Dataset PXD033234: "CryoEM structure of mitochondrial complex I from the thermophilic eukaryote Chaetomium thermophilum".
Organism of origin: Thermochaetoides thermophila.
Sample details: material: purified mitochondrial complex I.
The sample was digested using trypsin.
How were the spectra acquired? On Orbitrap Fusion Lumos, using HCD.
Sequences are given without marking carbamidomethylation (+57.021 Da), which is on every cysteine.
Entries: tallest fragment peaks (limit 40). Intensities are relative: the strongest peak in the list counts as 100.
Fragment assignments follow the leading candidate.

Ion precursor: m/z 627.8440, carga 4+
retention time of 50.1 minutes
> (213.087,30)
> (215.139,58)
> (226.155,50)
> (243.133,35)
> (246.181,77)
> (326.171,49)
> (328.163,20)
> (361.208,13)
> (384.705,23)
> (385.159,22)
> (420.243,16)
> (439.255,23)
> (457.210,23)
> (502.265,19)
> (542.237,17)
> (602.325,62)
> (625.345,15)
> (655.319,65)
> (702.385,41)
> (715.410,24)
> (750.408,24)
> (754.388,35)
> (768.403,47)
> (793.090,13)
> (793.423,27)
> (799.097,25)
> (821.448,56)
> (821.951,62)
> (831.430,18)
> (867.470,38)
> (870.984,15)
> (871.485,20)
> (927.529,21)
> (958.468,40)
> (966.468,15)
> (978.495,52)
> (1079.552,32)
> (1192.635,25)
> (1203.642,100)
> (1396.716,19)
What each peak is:
mz,ion
246.18,y2 +VK
361.21,y3 +D
702.39,y6 +PIM
831.43,y7 +E
978.50,y8 +F
1203.64,y10 +PK
602.33,y10++
715.41,y12++ +LL
821.45,y14++ +PD
870.98,y15++ +V
927.53,y16++ +I
799.10,y20+++
243.13,b2 +IE
655.32,b5 +QFH
328.16,b5++
768.40,b6 +I
384.71,b6++
867.47,b7 +V
1079.55,b9 +PD
1192.64,b10 +L
215.14,a2
213.09,int PD
226.16,int PK
326.17,int PDL
439.26,int PDLL
457.21,int PIMD
502.27,int PKFE
542.24,int EQFH
821.95,y14++ isotope
871.49,y15++ isotope
Match: IEQFHIVPDLLPKFEPIMDVK 0.99
PTMs: none | Chemical formula: C119H186N26O31S | Matched intensity: 83% | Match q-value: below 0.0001 | Source protein: Large ribosomal subunit protein mL38 (CTHT_0028920, G0S7V2) | Position in protein: 233-253 | Protein's organism: Chaetomium thermophilum | Measured neutral mass: 2507.347 Da | Residues whose order the peaks leave open: Q3-H5, P8-D9, P12-K13, P16-M18, V20-K21